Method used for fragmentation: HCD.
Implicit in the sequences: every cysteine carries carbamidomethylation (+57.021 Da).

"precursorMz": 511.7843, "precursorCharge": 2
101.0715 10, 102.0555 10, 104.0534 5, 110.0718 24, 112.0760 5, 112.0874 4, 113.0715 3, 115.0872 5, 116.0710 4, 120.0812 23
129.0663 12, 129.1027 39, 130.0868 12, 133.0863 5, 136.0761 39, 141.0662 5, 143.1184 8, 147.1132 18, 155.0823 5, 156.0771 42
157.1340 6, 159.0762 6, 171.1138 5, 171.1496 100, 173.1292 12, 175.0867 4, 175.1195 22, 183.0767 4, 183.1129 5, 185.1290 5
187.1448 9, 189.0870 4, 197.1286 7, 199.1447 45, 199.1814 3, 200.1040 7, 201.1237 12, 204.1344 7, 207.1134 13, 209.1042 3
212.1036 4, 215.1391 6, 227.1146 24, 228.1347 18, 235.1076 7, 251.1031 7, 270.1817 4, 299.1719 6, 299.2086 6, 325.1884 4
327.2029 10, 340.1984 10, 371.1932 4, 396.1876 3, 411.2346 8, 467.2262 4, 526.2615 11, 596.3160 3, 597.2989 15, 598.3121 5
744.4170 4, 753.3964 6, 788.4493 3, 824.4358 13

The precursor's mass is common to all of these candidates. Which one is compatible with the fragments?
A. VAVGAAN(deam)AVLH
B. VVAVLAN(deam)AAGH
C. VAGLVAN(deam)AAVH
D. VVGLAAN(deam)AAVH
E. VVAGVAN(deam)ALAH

VVAGVAN(deam)ALAH, candidate E. Series b and y, matched ions: 5 for A, 5 for B, 3 for C, 3 for D and 11 for E.

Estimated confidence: near certain, 99%
Fragment annotation:
mz,ion
101.0715,int(AG-CO)
110.0718,H immonium
129.0663,int(AG)
143.1184,int(VA-CO)
156.0771,y1
157.1340,int(AL-CO)
171.1138,int(VA)
171.1496,a2
185.1290,int(AL)
199.1447,b2
209.1042,y2-H2O
227.1146,y2
228.1347,int(VAG)
270.1817,b3
299.1719,int(AGVA)
299.2086,a4
327.2029,b4
340.1984,y3
371.1932,int(AN(deam)AL)
411.2346,y4
526.2615,y5
597.2989,y6
753.3964,y8
824.4358,y9